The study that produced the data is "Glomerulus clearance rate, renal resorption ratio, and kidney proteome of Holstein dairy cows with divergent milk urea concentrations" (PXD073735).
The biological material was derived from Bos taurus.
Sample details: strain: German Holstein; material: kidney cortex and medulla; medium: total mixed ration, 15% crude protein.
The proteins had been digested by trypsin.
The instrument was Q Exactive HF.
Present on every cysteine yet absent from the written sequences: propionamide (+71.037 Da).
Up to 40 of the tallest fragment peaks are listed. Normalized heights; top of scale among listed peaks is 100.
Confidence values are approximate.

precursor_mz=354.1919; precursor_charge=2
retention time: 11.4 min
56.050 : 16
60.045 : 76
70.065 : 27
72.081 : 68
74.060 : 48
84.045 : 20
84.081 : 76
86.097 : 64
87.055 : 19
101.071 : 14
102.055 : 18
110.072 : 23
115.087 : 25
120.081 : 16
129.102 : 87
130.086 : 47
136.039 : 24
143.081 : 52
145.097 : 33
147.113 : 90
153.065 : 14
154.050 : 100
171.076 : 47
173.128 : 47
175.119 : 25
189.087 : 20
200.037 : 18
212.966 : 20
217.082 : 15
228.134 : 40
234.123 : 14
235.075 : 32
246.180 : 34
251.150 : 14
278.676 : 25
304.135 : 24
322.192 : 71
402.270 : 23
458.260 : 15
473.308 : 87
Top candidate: SM(ox)AGVVK
Est. probability: 99%
Other candidates: none in contention
Mods: oxidation on M2; Molecular formula: C29H54N8O10S; Calculated monoisotopic mass: 706.3684 Da; Error: +1.3 ppm; Intensity explained: 51%; Source protein: Charged multivesicular body protein 1b (CHMP1B, Q5E994); Residues: 91-97; Taxon: Bos taurus
Annotated peaks: 60.045 = a1; 72.081 = imm(V); 84.081 = imm(K-NH3); 129.102 = y1-H2O; 130.086 = y1-NH3; 147.113 = y1; 171.076 = b2-CH4SO; 228.134 = int. AGV; 235.075 = b2; 246.180 = y2; 322.192 = precursor-CH4SO²⁺; 402.270 = y4; 473.308 = y5